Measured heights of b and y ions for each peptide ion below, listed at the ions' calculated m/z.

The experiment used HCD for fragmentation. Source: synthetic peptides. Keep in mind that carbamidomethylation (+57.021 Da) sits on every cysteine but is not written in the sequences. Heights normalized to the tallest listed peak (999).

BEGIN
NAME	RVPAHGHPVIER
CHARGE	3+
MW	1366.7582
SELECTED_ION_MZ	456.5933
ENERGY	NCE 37
Mz=175.119 | rel=290 | ann=y1 / Mz=256.177 | rel=60 | ann=b2 / Mz=281.166 | rel=130 | ann=b5²⁺ / Mz=304.162 | rel=30 | ann=y2 / Mz=307.187 | rel=70 | ann=y5²⁺
Mz=309.677 | rel=60 | ann=b6²⁺ / Mz=375.716 | rel=20 | ann=y6²⁺ / Mz=378.207 | rel=90 | ann=b7²⁺ / Mz=417.246 | rel=140 | ann=y3 / Mz=424.267 | rel=230 | ann=b4
Mz=472.757 | rel=20 | ann=y8²⁺ / Mz=476.267 | rel=20 | ann=b9²⁺ / Mz=516.314 | rel=190 | ann=y4 / Mz=561.326 | rel=180 | ann=b5 / Mz=597.331 | rel=20 | ann=b11²⁺
Mz=613.367 | rel=999 | ann=y5 / Mz=618.347 | rel=420 | ann=b6 / Mz=750.426 | rel=40 | ann=y6 / Mz=755.406 | rel=70 | ann=b7 / Mz=807.447 | rel=50 | ann=y7
END

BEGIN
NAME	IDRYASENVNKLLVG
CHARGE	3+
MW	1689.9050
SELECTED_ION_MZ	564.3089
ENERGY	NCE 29
Mz=175.108 | rel=430 | ann=y2 / Mz=229.118 | rel=20 | ann=b2 / Mz=288.192 | rel=20 | ann=y3 / Mz=353.680 | rel=10 | ann=b6²⁺ / Mz=385.219 | rel=40 | ann=b3
Mz=418.201 | rel=40 | ann=b7²⁺ / Mz=475.222 | rel=130 | ann=b8²⁺ / Mz=524.757 | rel=70 | ann=b9²⁺ / Mz=529.371 | rel=30 | ann=y5 / Mz=548.283 | rel=30 | ann=b4
Mz=581.778 | rel=20 | ann=b10²⁺ / Mz=619.320 | rel=160 | ann=b5 / Mz=643.414 | rel=280 | ann=y6 / Mz=645.826 | rel=240 | ann=b11²⁺ / Mz=702.367 | rel=999 | ann=b12²⁺
Mz=706.352 | rel=120 | ann=b6 / Mz=731.904 | rel=10 | ann=y13²⁺ / Mz=758.910 | rel=839 | ann=b13²⁺ / Mz=789.418 | rel=20 | ann=y14²⁺ / Mz=808.444 | rel=20 | ann=b14²⁺
Mz=835.394 | rel=240 | ann=b7 / Mz=856.525 | rel=50 | ann=y8 / Mz=949.437 | rel=320 | ann=b8 / Mz=1048.506 | rel=150 | ann=b9 / Mz=1162.549 | rel=140 | ann=b10
Mz=1290.644 | rel=30 | ann=b11
END

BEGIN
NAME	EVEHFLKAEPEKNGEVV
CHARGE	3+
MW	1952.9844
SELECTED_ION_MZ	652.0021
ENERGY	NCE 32
Mz=118.086 | rel=609 | ann=y1 / Mz=217.155 | rel=519 | ann=y2 / Mz=229.118 | rel=260 | ann=b2 / Mz=358.161 | rel=40 | ann=b3 / Mz=378.190 | rel=50 | ann=b6²⁺
Mz=436.230 | rel=460 | ann=y8²⁺ / Mz=477.756 | rel=120 | ann=b8²⁺ / Mz=495.220 | rel=230 | ann=b4 / Mz=542.277 | rel=250 | ann=b9²⁺ / Mz=590.803 | rel=50 | ann=b10²⁺
Mz=642.288 | rel=350 | ann=b5 / Mz=645.357 | rel=130 | ann=y6 / Mz=719.372 | rel=130 | ann=b12²⁺ / Mz=730.393 | rel=110 | ann=y13²⁺ / Mz=755.372 | rel=629 | ann=b6
Mz=774.399 | rel=110 | ann=y7 / Mz=776.394 | rel=50 | ann=b13²⁺ / Mz=798.923 | rel=150 | ann=y14²⁺ / Mz=804.904 | rel=120 | ann=b14²⁺ / Mz=863.444 | rel=130 | ann=y15²⁺
Mz=869.426 | rel=340 | ann=b15²⁺ / Mz=871.452 | rel=999 | ann=y8 / Mz=883.467 | rel=110 | ann=b7 / Mz=918.960 | rel=100 | ann=b16²⁺ / Mz=954.504 | rel=90 | ann=b8
Mz=1071.532 | rel=100 | ann=y10 / Mz=1083.547 | rel=250 | ann=b9 / Mz=1309.642 | rel=40 | ann=b11
END

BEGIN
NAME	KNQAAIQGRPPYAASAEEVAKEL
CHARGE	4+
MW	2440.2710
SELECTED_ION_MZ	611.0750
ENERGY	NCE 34
Mz=132.102 | rel=666 | ann=y1 / Mz=261.145 | rel=111 | ann=y2 / Mz=313.685 | rel=111 | ann=b6²⁺ / Mz=323.186 | rel=74 | ann=b9³⁺ / Mz=371.204 | rel=74 | ann=b3
Mz=389.239 | rel=518 | ann=y3 / Mz=460.277 | rel=629 | ann=y4 / Mz=484.275 | rel=222 | ann=b9²⁺ / Mz=513.278 | rel=481 | ann=b5 / Mz=532.802 | rel=111 | ann=b10²⁺
Mz=559.345 | rel=370 | ann=y5 / Mz=581.328 | rel=111 | ann=b11²⁺ / Mz=626.362 | rel=259 | ann=b6 / Mz=662.860 | rel=666 | ann=b12²⁺ / Mz=688.388 | rel=666 | ann=y6
Mz=698.378 | rel=999 | ann=b13²⁺ / Mz=733.897 | rel=851 | ann=b14²⁺ / Mz=754.421 | rel=111 | ann=b7 / Mz=770.733 | rel=74 | ann=b22³⁺ / Mz=777.413 | rel=518 | ann=b15²⁺
Mz=812.931 | rel=296 | ann=b16²⁺ / Mz=817.430 | rel=259 | ann=y7 / Mz=844.436 | rel=111 | ann=y16²⁺ / Mz=877.453 | rel=333 | ann=b17²⁺ / Mz=888.467 | rel=74 | ann=y8
Mz=941.974 | rel=222 | ann=b18²⁺ / Mz=967.543 | rel=74 | ann=b9 / Mz=991.508 | rel=74 | ann=b19²⁺
END

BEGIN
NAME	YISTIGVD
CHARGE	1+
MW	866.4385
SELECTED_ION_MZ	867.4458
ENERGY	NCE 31
Mz=233.113 | rel=110 | ann=y2 / Mz=277.155 | rel=999 | ann=b2 / Mz=290.135 | rel=100 | ann=y3 / Mz=364.187 | rel=170 | ann=b3 / Mz=403.219 | rel=170 | ann=y4
Mz=465.234 | rel=260 | ann=b4 / Mz=578.318 | rel=40 | ann=b5 / Mz=591.298 | rel=40 | ann=y6 / Mz=635.340 | rel=50 | ann=b6
END

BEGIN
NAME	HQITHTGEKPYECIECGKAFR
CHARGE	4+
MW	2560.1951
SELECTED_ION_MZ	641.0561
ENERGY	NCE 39
Mz=175.119 | rel=539 | ann=y1 / Mz=266.125 | rel=659 | ann=b2 / Mz=309.161 | rel=180 | ann=b5²⁺ / Mz=322.187 | rel=140 | ann=y2 / Mz=359.685 | rel=70 | ann=b6²⁺
Mz=369.689 | rel=170 | ann=y6²⁺ / Mz=379.209 | rel=200 | ann=b3 / Mz=388.196 | rel=50 | ann=b7²⁺ / Mz=393.224 | rel=450 | ann=y3 / Mz=434.211 | rel=50 | ann=y7²⁺
Mz=452.717 | rel=100 | ann=b8²⁺ / Mz=480.257 | rel=260 | ann=b4 / Mz=510.567 | rel=40 | ann=y12³⁺ / Mz=516.765 | rel=100 | ann=b9²⁺ / Mz=521.319 | rel=130 | ann=y4
Mz=527.909 | rel=80 | ann=b13³⁺ / Mz=553.266 | rel=70 | ann=y13³⁺ / Mz=570.768 | rel=80 | ann=y9²⁺ / Mz=578.341 | rel=599 | ann=y5 / Mz=617.315 | rel=110 | ann=b5
Mz=635.289 | rel=100 | ann=y10²⁺ / Mz=711.344 | rel=80 | ann=b12²⁺ / Mz=716.821 | rel=140 | ann=y11²⁺ / Mz=718.363 | rel=130 | ann=b6 / Mz=738.372 | rel=929 | ann=y6
Mz=765.347 | rel=220 | ann=y12²⁺ / Mz=775.385 | rel=360 | ann=b7 / Mz=791.359 | rel=100 | ann=b13²⁺ / Mz=829.395 | rel=100 | ann=y13²⁺ / Mz=867.414 | rel=999 | ann=y7
Mz=904.427 | rel=250 | ann=b8 / Mz=922.427 | rel=70 | ann=y15²⁺ / Mz=980.498 | rel=260 | ann=y8 / Mz=1032.522 | rel=110 | ann=b9 / Mz=1140.529 | rel=350 | ann=y9
Mz=1269.571 | rel=180 | ann=y10 / Mz=1432.635 | rel=70 | ann=y11 / Mz=1529.688 | rel=180 | ann=y12
END